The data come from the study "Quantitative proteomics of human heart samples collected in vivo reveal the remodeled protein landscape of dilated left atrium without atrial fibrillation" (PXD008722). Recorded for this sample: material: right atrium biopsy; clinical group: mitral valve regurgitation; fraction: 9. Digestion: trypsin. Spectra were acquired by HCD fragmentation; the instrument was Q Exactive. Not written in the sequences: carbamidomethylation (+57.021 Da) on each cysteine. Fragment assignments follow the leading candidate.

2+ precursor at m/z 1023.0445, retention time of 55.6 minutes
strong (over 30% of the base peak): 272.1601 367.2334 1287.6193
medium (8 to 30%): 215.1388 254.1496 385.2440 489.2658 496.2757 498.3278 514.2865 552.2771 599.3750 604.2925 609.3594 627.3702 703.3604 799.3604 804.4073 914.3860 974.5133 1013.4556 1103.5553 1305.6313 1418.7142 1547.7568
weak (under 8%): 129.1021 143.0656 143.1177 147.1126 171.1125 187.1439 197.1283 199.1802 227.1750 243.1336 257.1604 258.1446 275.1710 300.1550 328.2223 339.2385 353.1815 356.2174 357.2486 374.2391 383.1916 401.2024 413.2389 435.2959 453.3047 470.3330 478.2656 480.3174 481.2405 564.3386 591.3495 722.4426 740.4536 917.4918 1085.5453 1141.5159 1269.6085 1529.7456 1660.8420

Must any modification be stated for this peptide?
Yes, the peptide bears oxidation on W8.

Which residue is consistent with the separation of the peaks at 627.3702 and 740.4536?
The spacing of 113.0834 matches leucine or isoleucine (L/I), whose residue mass is 113.0841.

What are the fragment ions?
  147.1126 y1
  275.1710 y2
  374.2391 y3
  489.2658 y4
  604.2925 y5
  703.3604 y6
  804.4073 y7
  917.4918 y8
  974.5133 y9
  1103.5553 y10
  552.2771 y10^2+
  1305.6313 y11
  1418.7142 y12
  1547.7568 y13
  1660.8420 y14
  171.1125 b2
  272.1601 b3
  385.2440 b4
  498.3278 b5
  627.3702 b6
  740.4536 b7
  129.1021 y1-H2O
  257.1604 y2-H2O
  258.1446 y2-NH3
  1085.5453 y10-H2O
  1287.6193 y11-H2O
  1529.7456 y13-H2O
  254.1496 b3-H2O
  367.2334 b4-H2O
  480.3174 b5-H2O
  609.3594 b6-H2O
  722.4426 b7-H2O
  143.1177 a2
  357.2486 a4
  470.3330 a5
  599.3750 a6
  187.1439 int(LT-CO)
  197.1283 int(LT-H2O)
  199.1802 int(LI-CO)
  215.1388 int(LT)
  227.1750 int(LI)
  243.1336 int(IE)
  300.1550 int(EGL)
  328.2223 int(LTL)
  356.2174 int(LIE)
  401.2024 int(EGLT)

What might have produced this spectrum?
GLTLIELW[Oxidation]EGLTVDDVQK (0.90)